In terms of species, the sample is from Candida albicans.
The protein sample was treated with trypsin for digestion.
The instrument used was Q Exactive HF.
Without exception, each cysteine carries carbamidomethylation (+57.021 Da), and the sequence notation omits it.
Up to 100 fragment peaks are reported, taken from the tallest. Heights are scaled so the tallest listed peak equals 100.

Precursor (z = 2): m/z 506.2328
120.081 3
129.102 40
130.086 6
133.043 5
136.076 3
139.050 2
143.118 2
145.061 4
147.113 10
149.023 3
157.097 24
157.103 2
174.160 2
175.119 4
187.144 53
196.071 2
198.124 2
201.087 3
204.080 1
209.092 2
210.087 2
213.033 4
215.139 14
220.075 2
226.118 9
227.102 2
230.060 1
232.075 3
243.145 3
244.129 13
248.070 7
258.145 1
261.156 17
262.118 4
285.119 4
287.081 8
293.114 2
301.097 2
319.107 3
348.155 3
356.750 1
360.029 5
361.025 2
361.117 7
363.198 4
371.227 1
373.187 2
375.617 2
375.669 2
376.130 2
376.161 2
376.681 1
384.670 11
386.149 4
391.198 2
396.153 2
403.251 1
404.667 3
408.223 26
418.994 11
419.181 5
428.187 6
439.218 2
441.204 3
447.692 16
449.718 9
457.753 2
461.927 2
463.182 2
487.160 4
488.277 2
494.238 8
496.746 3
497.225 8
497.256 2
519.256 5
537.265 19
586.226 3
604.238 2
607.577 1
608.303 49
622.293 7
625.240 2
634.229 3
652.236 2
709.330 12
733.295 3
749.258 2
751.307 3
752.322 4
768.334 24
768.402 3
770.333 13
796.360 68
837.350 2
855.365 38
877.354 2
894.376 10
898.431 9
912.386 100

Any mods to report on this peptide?
No, none.

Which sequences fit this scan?
VGSCAEFNK
Assignment confidence: very high, 99%

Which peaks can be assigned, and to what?
147.113 is y_1, 261.156 is y_2, 408.223 is y_3, 537.265 is y_4, 608.303 is y_5, 768.334 is y_6, 384.670 is y_6++, 855.365 is y_7, 428.187 is y_7++, 912.386 is y_8, 157.097 is b_2, 244.129 is b_3, 604.238 is b_6, 751.307 is b_7, 130.086 is y_1-NH3, 243.145 is y_2-H2O, 391.198 is y_3-NH3, 519.256 is y_4-H2O, 375.669 is y_6-H2O++, 376.161 is y_6-NH3++, 837.350 is y_7-H2O, 419.181 is y_7-H2O++, 894.376 is y_8-H2O, 447.692 is y_8-H2O++, 226.118 is b_3-H2O, 386.149 is b_4-H2O, 586.226 is b_6-H2O, 733.295 is b_7-H2O, 129.102 is a_2, 497.225 is parent-H2O++, 145.061 is internal GS, 201.087 is internal AE, 204.080 is internal CA-CO, 220.075 is internal SC-CO, 230.060 is internal SC-H2O, 232.075 is internal CA, 248.070 is internal SC, 262.118 is internal FN, 301.097 is internal SCA-H2O, 319.107 is internal SCA, 348.155 is internal AEF, 361.117 is internal CAE, 376.130 is internal GSCA, 120.081 is imm(F), 133.043 is imm(C(cam))
Another precursor seems to contribute: TLSSQMSTR (2+), giving 175.119 is y_1, 215.139 is b_2, 363.198 is y_3, 494.238 is y_4, 622.293 is y_5, 709.330 is y_6, 796.360 is y_7